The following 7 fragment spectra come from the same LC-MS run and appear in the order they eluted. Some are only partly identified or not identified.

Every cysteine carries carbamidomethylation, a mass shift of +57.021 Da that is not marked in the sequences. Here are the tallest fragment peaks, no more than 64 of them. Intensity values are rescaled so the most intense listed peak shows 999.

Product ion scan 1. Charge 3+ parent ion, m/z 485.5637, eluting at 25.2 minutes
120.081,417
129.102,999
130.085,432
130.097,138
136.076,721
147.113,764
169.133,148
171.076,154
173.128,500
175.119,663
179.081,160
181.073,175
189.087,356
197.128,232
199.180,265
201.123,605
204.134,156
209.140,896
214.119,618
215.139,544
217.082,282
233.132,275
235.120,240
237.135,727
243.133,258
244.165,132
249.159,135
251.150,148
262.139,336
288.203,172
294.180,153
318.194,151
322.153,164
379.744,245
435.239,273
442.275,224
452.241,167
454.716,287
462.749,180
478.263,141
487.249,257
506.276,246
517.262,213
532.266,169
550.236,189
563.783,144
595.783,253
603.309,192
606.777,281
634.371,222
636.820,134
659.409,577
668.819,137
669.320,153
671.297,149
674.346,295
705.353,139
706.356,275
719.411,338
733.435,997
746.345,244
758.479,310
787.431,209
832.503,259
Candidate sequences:
- LELYSNRDSDDK (prob. 99%)
Assigned peaks:
120.081,417 ?
129.102,999 y(1)-H2O
130.085,432 y(1)-NH3
130.097,138 ?
136.076,721 immonium Y
147.113,764 y(1)
169.133,148 ?
171.076,154 ?
173.128,500 ?
175.119,663 ?
179.081,160 ?
181.073,175 ?
189.087,356 y(3)(2+)
197.128,232 ?
199.180,265 ?
201.123,605 ?
204.134,156 ?
209.140,896 ?
214.119,618 ?
215.139,544 a(2)
217.082,282 ?
233.132,275 ?
235.120,240 ?
237.135,727 ?
243.133,258 b(2)
244.165,132 ?
249.159,135 ?
251.150,148 ?
262.139,336 y(2)
288.203,172 ?
294.180,153 ?
318.194,151 ?
322.153,164 ?
379.744,245 ?
435.239,273 ?
442.275,224 ?
452.241,167 ?
454.716,287 ?
462.749,180 ?
478.263,141 ?
487.249,257 ?
506.276,246 ?
517.262,213 ?
532.266,169 ?
550.236,189 y(9)(2+)
563.783,144 ?
595.783,253 ?
603.309,192 ?
606.777,281 y(10)(2+)
634.371,222 ?
636.820,134 ?
659.409,577 ?
668.819,137 ?
669.320,153 ?
671.297,149 y(11)(2+)
674.346,295 ?
705.353,139 ?
706.356,275 ?
719.411,338 ?
733.435,997 ?
746.345,244 ?
758.479,310 ?
787.431,209 ?
832.503,259 ?

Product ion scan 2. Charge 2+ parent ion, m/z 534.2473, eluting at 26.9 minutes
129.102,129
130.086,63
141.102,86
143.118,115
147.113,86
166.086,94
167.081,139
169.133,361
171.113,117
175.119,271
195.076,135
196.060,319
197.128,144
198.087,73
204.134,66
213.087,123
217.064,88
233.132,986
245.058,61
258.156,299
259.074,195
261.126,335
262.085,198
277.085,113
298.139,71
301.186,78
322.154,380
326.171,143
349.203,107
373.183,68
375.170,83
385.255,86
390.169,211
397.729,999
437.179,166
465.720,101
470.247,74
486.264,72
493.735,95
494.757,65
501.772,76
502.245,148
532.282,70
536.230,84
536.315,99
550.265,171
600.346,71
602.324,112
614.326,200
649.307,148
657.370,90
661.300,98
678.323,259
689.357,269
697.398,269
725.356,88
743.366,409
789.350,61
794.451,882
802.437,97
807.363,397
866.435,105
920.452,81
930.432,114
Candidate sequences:
- M[+15.9949]LEQLDM[+15.9949]R (prob. 99%)
Assigned peaks:
129.102,129 ?
130.086,63 ?
141.102,86 ?
143.118,115 ?
147.113,86 ?
166.086,94 ?
167.081,139 ?
169.133,361 ?
171.113,117 ?
175.119,271 y(1)
195.076,135 ?
196.060,319 ?
197.128,144 b(2)-CH4SO
198.087,73 ?
204.134,66 ?
213.087,123 ?
217.064,88 ?
233.132,986 a(2)
245.058,61 ?
258.156,299 y(2)-CH4SO
259.074,195 ?
261.126,335 b(2)
262.085,198 ?
277.085,113 ?
298.139,71 ?
301.186,78 ?
322.154,380 y(2)
326.171,143 b(3)-CH4SO
349.203,107 ?
373.183,68 y(3)-CH4SO
375.170,83 ?
385.255,86 ?
390.169,211 b(3)
397.729,999 ?
437.179,166 y(3)
465.720,101 ?
470.247,74 ?
486.264,72 y(4)-CH4SO
493.735,95 ?
494.757,65 ?
501.772,76 ?
502.245,148 precursor-CH4SO(2+)
532.282,70 ?
536.230,84 ?
536.315,99 ?
550.265,171 y(4)
600.346,71 ?
602.324,112 ?
614.326,200 y(5)-CH4SO
649.307,148 ?
657.370,90 ?
661.300,98 y(5)-NH3
678.323,259 y(5)
689.357,269 ?
697.398,269 ?
725.356,88 ?
743.366,409 y(6)-CH4SO
789.350,61 y(6)-H2O
794.451,882 ?
802.437,97 ?
807.363,397 y(6)
866.435,105 ?
920.452,81 y(7)
930.432,114 ?

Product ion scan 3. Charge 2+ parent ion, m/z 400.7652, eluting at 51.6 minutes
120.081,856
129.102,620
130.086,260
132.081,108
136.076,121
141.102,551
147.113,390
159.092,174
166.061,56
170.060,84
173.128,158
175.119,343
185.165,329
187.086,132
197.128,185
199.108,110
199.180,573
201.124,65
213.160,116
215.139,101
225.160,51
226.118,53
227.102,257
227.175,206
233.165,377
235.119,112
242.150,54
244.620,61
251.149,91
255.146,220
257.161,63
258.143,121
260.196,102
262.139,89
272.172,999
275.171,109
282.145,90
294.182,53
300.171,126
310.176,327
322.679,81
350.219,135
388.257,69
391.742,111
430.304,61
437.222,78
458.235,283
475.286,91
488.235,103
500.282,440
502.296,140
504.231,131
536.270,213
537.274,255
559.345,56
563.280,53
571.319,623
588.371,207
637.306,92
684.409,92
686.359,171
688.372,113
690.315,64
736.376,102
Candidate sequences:
- IVISIQK (prob. 90%)
Assigned peaks:
120.081,856 ?
129.102,620 y(1)-H2O
130.086,260 y(1)-NH3
132.081,108 ?
136.076,121 ?
141.102,551 ?
147.113,390 y(1)
159.092,174 ?
166.061,56 ?
170.060,84 ?
173.128,158 ?
175.119,343 ?
185.165,329 a(2)
187.086,132 ?
197.128,185 ?
199.108,110 ?
199.180,573 ?
201.124,65 ?
213.160,116 b(2)
215.139,101 ?
225.160,51 ?
226.118,53 ?
227.102,257 ?
227.175,206 ?
233.165,377 ?
235.119,112 ?
242.150,54 ?
244.620,61 ?
251.149,91 ?
255.146,220 ?
257.161,63 y(2)-H2O
258.143,121 y(2)-NH3
260.196,102 ?
262.139,89 ?
272.172,999 ?
275.171,109 y(2)
282.145,90 ?
294.182,53 ?
300.171,126 ?
310.176,327 ?
322.679,81 ?
350.219,135 ?
388.257,69 y(3)
391.742,111 ?
430.304,61 ?
437.222,78 ?
458.235,283 ?
475.286,91 y(4)
488.235,103 ?
500.282,440 ?
502.296,140 ?
504.231,131 ?
536.270,213 ?
537.274,255 ?
559.345,56 ?
563.280,53 ?
571.319,623 ?
588.371,207 y(5)
637.306,92 ?
684.409,92 ?
686.359,171 ?
688.372,113 ?
690.315,64 ?
736.376,102 ?

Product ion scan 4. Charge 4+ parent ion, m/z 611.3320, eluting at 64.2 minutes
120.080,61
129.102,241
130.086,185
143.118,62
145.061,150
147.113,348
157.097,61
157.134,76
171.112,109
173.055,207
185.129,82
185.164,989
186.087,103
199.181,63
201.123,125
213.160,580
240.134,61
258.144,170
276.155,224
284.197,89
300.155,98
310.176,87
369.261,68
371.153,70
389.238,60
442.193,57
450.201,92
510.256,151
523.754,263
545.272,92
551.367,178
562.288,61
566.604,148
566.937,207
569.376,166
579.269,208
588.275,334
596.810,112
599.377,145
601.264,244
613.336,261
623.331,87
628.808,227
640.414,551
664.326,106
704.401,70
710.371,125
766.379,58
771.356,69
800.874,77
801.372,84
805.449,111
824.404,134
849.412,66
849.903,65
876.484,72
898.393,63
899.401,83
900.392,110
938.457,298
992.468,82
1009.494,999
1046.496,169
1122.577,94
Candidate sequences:
- EALNVINTHTKVLANNSLSFEK (prob. 90%)
Assigned peaks:
120.080,61 immonium F
129.102,241 y(1)-H2O
130.086,185 y(1)-NH3
143.118,62 ?
145.061,150 ?
147.113,348 y(1)
157.097,61 ?
157.134,76 ?
171.112,109 ?
173.055,207 ?
185.129,82 ?
185.164,989 ?
186.087,103 ?
199.181,63 ?
201.123,125 ?
213.160,580 ?
240.134,61 ?
258.144,170 y(2)-H2O
276.155,224 y(2)
284.197,89 int. VLA
300.155,98 ?
310.176,87 ?
369.261,68 ?
371.153,70 ?
389.238,60 ?
442.193,57 ?
450.201,92 ?
510.256,151 y(4)
523.754,263 ?
545.272,92 ?
551.367,178 ?
562.288,61 ?
566.604,148 ?
566.937,207 ?
569.376,166 ?
579.269,208 ?
588.275,334 ?
596.810,112 ?
599.377,145 ?
601.264,244 ?
613.336,261 ?
623.331,87 ?
628.808,227 ?
640.414,551 ?
664.326,106 ?
704.401,70 ?
710.371,125 y(6)
766.379,58 ?
771.356,69 ?
800.874,77 ?
801.372,84 ?
805.449,111 ?
824.404,134 ?
849.412,66 ?
849.903,65 ?
876.484,72 ?
898.393,63 ?
899.401,83 ?
900.392,110 ?
938.457,298 y(8)
992.468,82 y(9)-NH3
1009.494,999 y(9)
1046.496,169 ?
1122.577,94 y(10)

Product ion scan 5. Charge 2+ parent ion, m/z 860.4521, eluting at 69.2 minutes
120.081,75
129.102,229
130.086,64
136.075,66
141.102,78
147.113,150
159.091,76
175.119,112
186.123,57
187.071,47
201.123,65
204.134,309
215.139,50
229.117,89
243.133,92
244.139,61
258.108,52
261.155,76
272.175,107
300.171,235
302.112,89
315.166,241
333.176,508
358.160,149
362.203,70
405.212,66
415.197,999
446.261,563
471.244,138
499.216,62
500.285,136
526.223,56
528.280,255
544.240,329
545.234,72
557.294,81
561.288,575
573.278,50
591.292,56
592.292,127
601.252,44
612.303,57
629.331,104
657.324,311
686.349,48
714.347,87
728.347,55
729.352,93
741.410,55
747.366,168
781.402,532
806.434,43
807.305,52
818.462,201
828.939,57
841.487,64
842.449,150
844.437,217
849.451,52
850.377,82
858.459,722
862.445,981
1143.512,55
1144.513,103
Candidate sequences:
- KSEEVFQLQEQINK (prob. 60%)
Assigned peaks:
120.081,75 immonium F
129.102,229 y(1)-H2O
130.086,64 y(1)-NH3
136.075,66 ?
141.102,78 ?
147.113,150 y(1)
159.091,76 ?
175.119,112 ?
186.123,57 ?
187.071,47 ?
201.123,65 ?
204.134,309 ?
215.139,50 ?
229.117,89 ?
243.133,92 ?
244.139,61 ?
258.108,52 ?
261.155,76 y(2)
272.175,107 ?
300.171,235 ?
302.112,89 ?
315.166,241 ?
333.176,508 ?
358.160,149 ?
362.203,70 ?
405.212,66 ?
415.197,999 ?
446.261,563 ?
471.244,138 ?
499.216,62 ?
500.285,136 ?
526.223,56 ?
528.280,255 ?
544.240,329 ?
545.234,72 ?
557.294,81 ?
561.288,575 ?
573.278,50 b(5)
591.292,56 ?
592.292,127 ?
601.252,44 ?
612.303,57 ?
629.331,104 ?
657.324,311 ?
686.349,48 ?
714.347,87 ?
728.347,55 ?
729.352,93 ?
741.410,55 ?
747.366,168 ?
781.402,532 ?
806.434,43 ?
807.305,52 ?
818.462,201 ?
828.939,57 ?
841.487,64 ?
842.449,150 ?
844.437,217 ?
849.451,52 ?
850.377,82 ?
858.459,722 ?
862.445,981 ?
1143.512,55 ?
1144.513,103 ?

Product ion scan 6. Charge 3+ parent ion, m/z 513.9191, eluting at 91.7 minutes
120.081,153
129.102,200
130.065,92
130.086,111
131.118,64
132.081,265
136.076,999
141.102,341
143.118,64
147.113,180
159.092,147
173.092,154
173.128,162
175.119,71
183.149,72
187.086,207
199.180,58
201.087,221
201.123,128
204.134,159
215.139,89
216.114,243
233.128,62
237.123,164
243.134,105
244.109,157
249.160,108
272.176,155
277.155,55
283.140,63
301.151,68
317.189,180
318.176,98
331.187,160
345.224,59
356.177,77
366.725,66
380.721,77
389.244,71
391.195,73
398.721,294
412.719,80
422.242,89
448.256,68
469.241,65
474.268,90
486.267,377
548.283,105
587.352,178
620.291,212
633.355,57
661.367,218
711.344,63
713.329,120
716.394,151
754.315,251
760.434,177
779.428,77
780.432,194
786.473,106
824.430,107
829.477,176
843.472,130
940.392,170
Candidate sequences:
- LWGDRYFDPANGK isolated at M+1 (prob. 90%)
Assigned peaks:
120.081,153 immonium F
129.102,200 y(1)-H2O
130.065,92 ?
130.086,111 y(1)-NH3
131.118,64 ?
132.081,265 ?
136.076,999 immonium Y
141.102,341 ?
143.118,64 ?
147.113,180 y(1)
159.092,147 immonium W
173.092,154 ?
173.128,162 ?
175.119,71 ?
183.149,72 ?
187.086,207 ?
199.180,58 ?
201.087,221 ?
201.123,128 ?
204.134,159 y(2)
215.139,89 ?
216.114,243 ?
233.128,62 ?
237.123,164 ?
243.134,105 ?
244.109,157 ?
249.160,108 ?
272.176,155 a(2)
277.155,55 ?
283.140,63 int. PAN
301.151,68 y(6)(2+)
317.189,180 ?
318.176,98 y(3)
331.187,160 ?
345.224,59 ?
356.177,77 ?
366.725,66 ?
380.721,77 ?
389.244,71 ?
391.195,73 ?
398.721,294 ?
412.719,80 ?
422.242,89 ?
448.256,68 ?
469.241,65 y(5)-NH3
474.268,90 ?
486.267,377 y(5)
548.283,105 ?
587.352,178 ?
620.291,212 y(11)(2+)
633.355,57 ?
661.367,218 ?
711.344,63 ?
713.329,120 y(12)(2+)
716.394,151 ?
754.315,251 ?
760.434,177 ?
779.428,77 ?
780.432,194 ?
786.473,106 ?
824.430,107 ?
829.477,176 ?
843.472,130 ?
940.392,170 ?

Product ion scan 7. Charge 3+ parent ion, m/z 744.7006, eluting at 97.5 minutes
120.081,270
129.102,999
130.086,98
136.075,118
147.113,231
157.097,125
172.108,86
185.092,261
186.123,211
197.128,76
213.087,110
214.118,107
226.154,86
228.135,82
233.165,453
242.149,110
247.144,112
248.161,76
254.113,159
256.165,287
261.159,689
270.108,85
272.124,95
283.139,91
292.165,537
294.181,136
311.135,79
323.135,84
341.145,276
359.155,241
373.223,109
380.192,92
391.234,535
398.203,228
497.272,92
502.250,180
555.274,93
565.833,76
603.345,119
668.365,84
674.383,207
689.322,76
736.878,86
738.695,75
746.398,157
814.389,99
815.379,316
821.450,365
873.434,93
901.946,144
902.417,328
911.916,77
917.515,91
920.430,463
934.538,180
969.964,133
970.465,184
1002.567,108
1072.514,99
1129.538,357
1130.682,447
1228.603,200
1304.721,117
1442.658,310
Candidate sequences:
- QATEGPCNM[+15.9949]PKPGVFDLINK (prob. 90%)
Assigned peaks:
120.081,270 immonium F
129.102,999 y(1)-H2O
130.086,98 y(1)-NH3
136.075,118 ?
147.113,231 y(1)
157.097,125 ?
172.108,86 a(2)
185.092,261 ?
186.123,211 ?
197.128,76 ?
213.087,110 ?
214.118,107 ?
226.154,86 ?
228.135,82 ?
233.165,453 ?
242.149,110 ?
247.144,112 ?
248.161,76 ?
254.113,159 ?
256.165,287 ?
261.159,689 y(2)
270.108,85 ?
272.124,95 ?
283.139,91 b(3)-H2O
292.165,537 ?
294.181,136 ?
311.135,79 ?
323.135,84 ?
341.145,276 ?
359.155,241 ?
373.223,109 ?
380.192,92 ?
391.234,535 ?
398.203,228 ?
497.272,92 ?
502.250,180 ?
555.274,93 ?
565.833,76 y(10)(2+)
603.345,119 ?
668.365,84 ?
674.383,207 ?
689.322,76 ?
736.878,86 ?
738.695,75 precursor-H2O(3+)
746.398,157 ?
814.389,99 ?
815.379,316 ?
821.450,365 ?
873.434,93 y(15)(2+)
901.946,144 y(16)(2+)
902.417,328 ?
911.916,77 ?
917.515,91 ?
920.430,463 ?
934.538,180 ?
969.964,133 ?
970.465,184 ?
1002.567,108 y(9)
1072.514,99 ?
1129.538,357 ?
1130.682,447 ?
1228.603,200 ?
1304.721,117 ?
1442.658,310 ?

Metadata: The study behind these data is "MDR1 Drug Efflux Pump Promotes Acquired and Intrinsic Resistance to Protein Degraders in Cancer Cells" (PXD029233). The sample derives from Homo sapiens. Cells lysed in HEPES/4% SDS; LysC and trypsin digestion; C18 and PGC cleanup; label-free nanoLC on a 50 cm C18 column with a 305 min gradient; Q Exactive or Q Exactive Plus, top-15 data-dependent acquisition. The sample: strain: SUM159; material: cancer cells; resistance: MZ1-resistant; extract: total proteome. The digesting enzyme was trypsin. The experiment used HCD for fragmentation.